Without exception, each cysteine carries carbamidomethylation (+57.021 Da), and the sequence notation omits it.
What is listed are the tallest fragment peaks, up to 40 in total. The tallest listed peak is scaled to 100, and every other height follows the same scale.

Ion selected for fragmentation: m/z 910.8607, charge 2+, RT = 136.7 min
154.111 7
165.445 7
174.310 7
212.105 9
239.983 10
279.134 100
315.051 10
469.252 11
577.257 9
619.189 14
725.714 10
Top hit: ECTMDLSEFMNPSPY [0.60]
Precursor neutral mass: 1819.707 Da
Assignments: 279.134 [y2], 577.257 [y5], 619.189 [b5-H2O], 212.105 [internal-NP]

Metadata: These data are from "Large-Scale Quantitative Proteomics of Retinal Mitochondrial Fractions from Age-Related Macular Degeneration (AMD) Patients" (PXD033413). The biological material was derived from Homo sapiens. Recorded for this sample: material: retinal pigment epithelium, organelle-enriched fraction; clinical group: early AMD (Minnesota Grading System stage 2). Protein cleavage by trypsin. Instrument | Orbitrap Fusion Lumos.